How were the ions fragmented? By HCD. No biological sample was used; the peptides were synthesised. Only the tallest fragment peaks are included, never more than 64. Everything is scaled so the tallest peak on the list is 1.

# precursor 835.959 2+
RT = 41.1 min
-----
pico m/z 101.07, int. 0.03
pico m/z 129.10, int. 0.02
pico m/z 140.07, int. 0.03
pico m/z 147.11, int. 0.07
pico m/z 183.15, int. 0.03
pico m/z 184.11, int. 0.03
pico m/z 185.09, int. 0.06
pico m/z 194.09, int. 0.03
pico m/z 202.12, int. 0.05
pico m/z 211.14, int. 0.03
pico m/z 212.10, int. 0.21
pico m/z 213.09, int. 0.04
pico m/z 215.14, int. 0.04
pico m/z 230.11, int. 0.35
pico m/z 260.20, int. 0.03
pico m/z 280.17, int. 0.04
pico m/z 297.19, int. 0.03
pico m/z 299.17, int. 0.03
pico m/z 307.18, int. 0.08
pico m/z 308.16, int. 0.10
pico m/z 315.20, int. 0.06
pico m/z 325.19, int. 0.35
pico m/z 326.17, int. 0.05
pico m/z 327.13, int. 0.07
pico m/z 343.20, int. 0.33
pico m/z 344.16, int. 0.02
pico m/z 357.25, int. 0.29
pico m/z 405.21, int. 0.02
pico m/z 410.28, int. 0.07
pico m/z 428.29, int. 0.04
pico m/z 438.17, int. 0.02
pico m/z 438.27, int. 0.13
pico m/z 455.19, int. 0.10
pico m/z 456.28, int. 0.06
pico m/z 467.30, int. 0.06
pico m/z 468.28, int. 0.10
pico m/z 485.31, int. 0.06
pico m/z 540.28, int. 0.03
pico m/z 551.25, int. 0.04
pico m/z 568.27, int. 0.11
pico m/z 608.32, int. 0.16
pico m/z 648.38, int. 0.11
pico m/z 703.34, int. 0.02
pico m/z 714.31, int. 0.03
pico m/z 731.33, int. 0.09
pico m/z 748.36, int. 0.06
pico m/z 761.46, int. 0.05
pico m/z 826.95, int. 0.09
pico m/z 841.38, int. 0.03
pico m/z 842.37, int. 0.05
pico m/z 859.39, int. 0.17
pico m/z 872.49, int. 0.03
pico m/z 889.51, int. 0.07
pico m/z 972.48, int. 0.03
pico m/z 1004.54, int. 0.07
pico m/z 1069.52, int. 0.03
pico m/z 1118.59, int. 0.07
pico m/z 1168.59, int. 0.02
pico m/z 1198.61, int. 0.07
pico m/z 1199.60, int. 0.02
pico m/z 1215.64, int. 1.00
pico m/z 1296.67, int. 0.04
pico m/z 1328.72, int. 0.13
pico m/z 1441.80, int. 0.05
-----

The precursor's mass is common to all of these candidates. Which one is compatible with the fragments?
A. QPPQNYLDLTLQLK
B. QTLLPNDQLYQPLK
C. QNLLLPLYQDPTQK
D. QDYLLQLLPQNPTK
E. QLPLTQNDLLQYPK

Choose B, QTLLPNDQLYQPLK. Tally of matched b and y ions: 3 for A, 16 for B, 1 for C, 1 for D and 4 for E.

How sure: 0.99
Ions assigned: a1 at 101.07, y1-H2O at 129.10, y1 at 147.11, int LP-CO at 183.15, a2 at 202.12, int LP at 211.14, b2-H2O at 212.10, b2-NH3 at 213.09, int TL at 215.14, b2 at 230.11, y2 at 260.20, a3 at 315.20, b3-H2O at 325.19, b3-NH3 at 326.17, int PND at 327.13, b3 at 343.20, y3 at 357.25, int QLY at 405.21, a4 at 428.29, b4-H2O at 438.27, int PNDQ at 455.19, b4 at 456.28, y4-H2O at 467.30, y4-NH3 at 468.28, y4 at 485.31, int PNDQL at 568.27, y10²⁺ at 608.32, y5 at 648.38, int PNDQLY at 731.33, y6 at 761.46, precursor-H2O²⁺ at 826.95, y7-NH3 at 872.49, y7 at 889.51, y8 at 1004.54, y9 at 1118.59, b10-H2O at 1168.59, y10-NH3 at 1198.61, y10 at 1215.64, b11-H2O at 1296.67, y11 at 1328.72, y12 at 1441.80